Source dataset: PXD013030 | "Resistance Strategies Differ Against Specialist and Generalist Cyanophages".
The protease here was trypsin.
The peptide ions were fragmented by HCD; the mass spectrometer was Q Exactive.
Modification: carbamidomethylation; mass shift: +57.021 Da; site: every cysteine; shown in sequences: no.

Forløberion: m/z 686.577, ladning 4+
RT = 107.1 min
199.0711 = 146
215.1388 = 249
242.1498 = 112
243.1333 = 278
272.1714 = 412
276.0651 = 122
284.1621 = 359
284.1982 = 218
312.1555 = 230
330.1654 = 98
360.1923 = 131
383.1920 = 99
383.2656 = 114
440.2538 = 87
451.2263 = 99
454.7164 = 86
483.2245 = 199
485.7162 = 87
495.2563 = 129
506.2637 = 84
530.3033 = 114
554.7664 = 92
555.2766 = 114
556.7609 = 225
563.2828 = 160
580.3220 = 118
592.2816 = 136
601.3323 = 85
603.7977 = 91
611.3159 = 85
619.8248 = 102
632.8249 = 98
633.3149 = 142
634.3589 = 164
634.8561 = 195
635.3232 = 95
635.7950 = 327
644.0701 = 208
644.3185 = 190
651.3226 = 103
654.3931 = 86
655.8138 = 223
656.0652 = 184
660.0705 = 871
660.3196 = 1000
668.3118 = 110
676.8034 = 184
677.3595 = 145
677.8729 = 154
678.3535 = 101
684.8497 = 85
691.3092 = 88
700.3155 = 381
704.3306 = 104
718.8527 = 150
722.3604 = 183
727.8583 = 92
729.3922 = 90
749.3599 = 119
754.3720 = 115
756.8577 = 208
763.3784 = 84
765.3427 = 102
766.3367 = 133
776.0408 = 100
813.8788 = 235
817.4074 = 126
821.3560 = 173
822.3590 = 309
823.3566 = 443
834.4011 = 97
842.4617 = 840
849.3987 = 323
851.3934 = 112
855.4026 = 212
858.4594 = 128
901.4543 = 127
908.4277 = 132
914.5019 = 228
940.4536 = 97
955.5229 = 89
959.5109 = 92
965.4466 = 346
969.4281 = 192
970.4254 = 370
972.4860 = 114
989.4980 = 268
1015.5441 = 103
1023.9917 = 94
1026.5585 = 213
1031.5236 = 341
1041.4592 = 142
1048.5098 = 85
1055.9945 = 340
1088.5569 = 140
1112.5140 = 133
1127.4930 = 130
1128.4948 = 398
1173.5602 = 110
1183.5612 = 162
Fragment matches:
y5	635.3232
y6 +S	722.3604
y8 +GE	908.4277
y8++	454.7164
y9 +G	965.4466
y9++	483.2245
y10 +F	1112.5140
y10++	556.7609
y11 +A	1183.5612
y11++	592.2816
y12++ +S	635.7950
y13++ +E	700.3155
y14++ +L	756.8577
y15++ +N	813.8788
y16++ +A	849.3987
y20++	1055.9945
y20+++	704.3306
y22+++ +SK	776.0408
b21++	1128.4948
y9-CH4SO++	451.2263
y10-CH4SO	1048.5098
y12-CH4SO++	603.7977
y13-H2O++	691.3092
y20-CH4SO++	1023.9917
int LES-H2O	312.1555
int LES	330.1654
Candidate peptides:
#1 (+42.01)-M(+15.99)DLSKPSTQANLESAFGGESM(+15.99)ANRK: fairly confident, 85%
#2 M(+15.99)DLSK(+42.01)PSTQANLESAFGGESM(+15.99)ANRK: doubtful, 5%
The site of the modification is ambiguous.
Calculated mass: 2742.2589 Da; Share of listed intensity explained: 26%; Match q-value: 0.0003; Neutral mass: 2742.279 Da; Order taken from the database: M1-L3, S4-K5, P6-Q9, G18-E19, A22-K25